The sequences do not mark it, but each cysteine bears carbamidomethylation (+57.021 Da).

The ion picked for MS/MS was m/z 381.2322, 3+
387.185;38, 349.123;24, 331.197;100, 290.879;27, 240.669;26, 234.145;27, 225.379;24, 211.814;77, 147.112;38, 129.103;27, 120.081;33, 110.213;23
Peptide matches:
1) TGLDLVVIPSK - probable, 90%
Mods: none | Precursor mass error: -0.6 ppm | Bonds covered: 4 of 10 | Protein's organism: Cupriavidus necator | Observed mass: 1140.675 Da | Order taken from the database: T1-D4, L5-I8
What each peak is:
y_1 147.112
y_2 234.145
y_3 331.197
b_4 387.185
y_1-H2O 129.103

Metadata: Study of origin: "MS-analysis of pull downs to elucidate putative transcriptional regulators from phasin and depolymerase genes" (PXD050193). Species of origin: Cupriavidus necator H16. Promoter pull-down assays with crude protein extracts of a Ralstonia eutropha (Cupriavidus necator) H16-derived PHA copolymer-producing strain were used to find putative transcriptional regulators of the phasin gene phaP1 and the depolymerase genes phaZ3 and phaZ5. Extracts came from the growth phase (24 h, basal PHA) and the PHA-accumulation phase (72 h) on canola oil. Biotinylated promoter DNA on streptavidin magnetic beads pulled down proteins from French-press lysates. Eluates were separated by SDS-PAGE, then in-gel reduced, alkylated and trypsin-digested, and desalted on C18 StageTips. Analysis used a 50 cm C18 nanoLC column on a Q Exactive HF, DDA top10 HCD. Sample details: strain: Re2058/pCB113 (derived from H16); material: promoter pull-down eluate from crude protein extract; medium: mineral salts medium with canola oil and urea; treatment: promoter DNA pull-down. Digestion was done with trypsin. What were the spectra measured on? Q Exactive HF. Processing: isotope clusters collapsed and converted to charge 1; other peaks left as measured.